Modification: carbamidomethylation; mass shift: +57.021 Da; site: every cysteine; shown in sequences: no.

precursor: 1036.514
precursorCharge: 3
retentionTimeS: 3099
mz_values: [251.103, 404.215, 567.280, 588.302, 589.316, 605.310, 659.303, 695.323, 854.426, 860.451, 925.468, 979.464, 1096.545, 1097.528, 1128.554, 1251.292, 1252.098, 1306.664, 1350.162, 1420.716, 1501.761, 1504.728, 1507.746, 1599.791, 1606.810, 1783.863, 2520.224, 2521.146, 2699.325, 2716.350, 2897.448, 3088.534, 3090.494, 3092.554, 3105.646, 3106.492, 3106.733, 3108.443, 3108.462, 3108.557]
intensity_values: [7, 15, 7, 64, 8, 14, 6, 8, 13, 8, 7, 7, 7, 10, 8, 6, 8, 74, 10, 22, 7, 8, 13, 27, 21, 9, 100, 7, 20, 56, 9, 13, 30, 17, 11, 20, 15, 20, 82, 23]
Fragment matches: 251.103 (a2), 404.215 (y4), 567.280 (y5), 588.302 (b5), 605.310 (y12²⁺), 854.426 (y8), 860.451 (y17²⁺), 925.468 (y9), 1096.545 (y11), 1306.664 (y13), 1420.716 (y14), 1507.746 (y15), 1599.791 (b16), 1606.810 (y16), 1783.863 (b18-NH3)
Proposed sequence: DYLPVPQSSTGNGAIVSNPLGNASSIYGAEK at M+1
Posterior probability: 90%
Modified residues: none; Monoisotopic mass: 3105.5255 Da; Intensity explained: 38%; Backbone bonds with an ion: 12 of 30; Measured neutral mass: 3106.520 Da (M+1 peak); Order not fixed by the main ion series: D1-V5, P6-A14, G21-N22, S24-I26, G28-K31

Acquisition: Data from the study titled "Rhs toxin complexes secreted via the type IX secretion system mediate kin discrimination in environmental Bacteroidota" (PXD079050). The analysed material came from Chryseobacterium nematophagum. The sample: material: culture supernatant (secreted proteins); genotype: wild type; time: overnight culture; extract: TCA precipitation. Enzymatic digestion was performed using trypsin. These spectra were measured on timsTOF HT.